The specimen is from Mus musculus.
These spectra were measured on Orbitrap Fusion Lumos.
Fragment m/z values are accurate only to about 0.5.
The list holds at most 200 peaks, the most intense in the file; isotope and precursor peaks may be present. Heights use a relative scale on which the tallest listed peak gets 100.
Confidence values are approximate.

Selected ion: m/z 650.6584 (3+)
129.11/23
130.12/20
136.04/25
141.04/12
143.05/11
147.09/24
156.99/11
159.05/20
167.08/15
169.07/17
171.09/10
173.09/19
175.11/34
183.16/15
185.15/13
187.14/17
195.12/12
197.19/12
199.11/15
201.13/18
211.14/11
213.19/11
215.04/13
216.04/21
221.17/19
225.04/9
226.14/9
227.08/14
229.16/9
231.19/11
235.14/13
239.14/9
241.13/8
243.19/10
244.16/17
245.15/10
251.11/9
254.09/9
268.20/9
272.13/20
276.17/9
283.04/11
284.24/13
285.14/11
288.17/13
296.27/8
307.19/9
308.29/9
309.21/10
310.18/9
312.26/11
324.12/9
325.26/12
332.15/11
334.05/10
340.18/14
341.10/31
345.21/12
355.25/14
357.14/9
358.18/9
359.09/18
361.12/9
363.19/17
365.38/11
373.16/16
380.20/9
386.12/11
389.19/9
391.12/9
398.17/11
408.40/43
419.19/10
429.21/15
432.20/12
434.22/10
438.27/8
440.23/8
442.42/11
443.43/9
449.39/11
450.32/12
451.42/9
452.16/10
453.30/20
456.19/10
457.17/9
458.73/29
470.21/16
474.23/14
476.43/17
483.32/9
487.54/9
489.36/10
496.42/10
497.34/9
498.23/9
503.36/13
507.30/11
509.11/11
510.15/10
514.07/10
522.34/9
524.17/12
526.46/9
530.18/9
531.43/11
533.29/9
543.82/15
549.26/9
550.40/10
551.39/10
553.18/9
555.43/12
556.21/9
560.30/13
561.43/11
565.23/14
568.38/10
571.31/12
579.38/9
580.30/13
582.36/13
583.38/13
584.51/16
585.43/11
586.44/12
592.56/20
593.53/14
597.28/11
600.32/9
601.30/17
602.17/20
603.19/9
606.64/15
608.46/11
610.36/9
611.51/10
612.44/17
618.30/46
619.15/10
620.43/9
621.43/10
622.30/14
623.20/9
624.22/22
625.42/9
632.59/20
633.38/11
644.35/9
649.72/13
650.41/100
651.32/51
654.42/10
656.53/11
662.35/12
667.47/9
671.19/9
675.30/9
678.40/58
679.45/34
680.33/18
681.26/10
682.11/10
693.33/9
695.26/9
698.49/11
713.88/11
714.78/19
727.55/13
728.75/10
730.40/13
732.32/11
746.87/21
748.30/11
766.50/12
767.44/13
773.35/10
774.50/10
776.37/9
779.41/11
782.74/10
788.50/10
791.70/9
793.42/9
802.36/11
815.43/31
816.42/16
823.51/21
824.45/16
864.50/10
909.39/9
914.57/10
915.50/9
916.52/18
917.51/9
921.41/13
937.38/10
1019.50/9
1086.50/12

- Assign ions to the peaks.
  - 129.11: a1
- 136.04: b2 2+
- 175.11: y1
- 288.17: y2
- 345.21: y3
- 408.40: y7 2+
- 453.30: b4-H3PO4
- 458.73: y8 2+
- 474.23: y4
- 618.30: p-H3PO4 3+
- 621.43: y5
- 678.40: y6
- 793.42: b6
- 815.43: y7
- 816.42: y7 isotope
- 864.50: b7
- 916.52: y8
- 917.51: y8 isotope
- 921.41: b8
- 1086.50: y10

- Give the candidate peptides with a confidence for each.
  RNS(+79.97)IEIAGLTHGFEGLR
ID confidence: very high

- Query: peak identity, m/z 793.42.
  m/z 793.42 corresponds to b6, i.e. the first 6 residues (RNSIEI), charge 1+.